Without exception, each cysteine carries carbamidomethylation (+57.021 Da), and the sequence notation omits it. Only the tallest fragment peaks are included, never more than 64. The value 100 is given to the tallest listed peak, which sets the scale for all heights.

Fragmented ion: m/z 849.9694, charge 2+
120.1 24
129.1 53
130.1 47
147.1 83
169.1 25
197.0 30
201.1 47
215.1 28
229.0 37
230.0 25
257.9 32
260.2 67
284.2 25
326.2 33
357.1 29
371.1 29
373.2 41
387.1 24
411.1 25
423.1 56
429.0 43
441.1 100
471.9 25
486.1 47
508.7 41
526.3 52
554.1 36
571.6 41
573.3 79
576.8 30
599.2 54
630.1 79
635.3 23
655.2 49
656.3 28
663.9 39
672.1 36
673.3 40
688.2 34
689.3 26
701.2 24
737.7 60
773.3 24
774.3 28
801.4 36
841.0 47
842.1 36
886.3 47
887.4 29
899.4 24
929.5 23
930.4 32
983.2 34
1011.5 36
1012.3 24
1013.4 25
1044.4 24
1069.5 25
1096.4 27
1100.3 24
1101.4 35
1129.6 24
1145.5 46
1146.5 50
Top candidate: [Gln->pyro-Glu]-QLTDLTDKLWELLK
Posterior probability: 99%
Other possibilities: none in contention
Molecular formula: C79H127N17O24; Mass error: +0.2 ppm; Share of listed intensity explained: 38%; Bonds covered: 10 of 13; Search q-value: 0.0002; Residues whose order the peaks leave open: Q1-T3, W10-E11
Peak assignments:
441.1 → b4
147.1 → y1
573.3 → y9^2+
630.1 → y10^2+
260.2 → y2
423.1 → b4-18
655.2 → b6
841.0 → precursor-18^2+
1145.5 → y9
373.2 → y3
1011.5 → b9
801.4 → y6
554.1 → b5
688.2 → y5
326.2 → b3
197.0 → a2
1012.3 → b9 iso1
1044.4 → y8
929.5 → y7

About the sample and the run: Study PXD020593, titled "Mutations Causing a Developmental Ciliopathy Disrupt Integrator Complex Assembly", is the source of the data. Organisms in this study: Drosophila melanogaster and Homo sapiens. The protease here was trypsin. These spectra were measured on Orbitrap Fusion. Fragment tolerance: 0.5 m/z.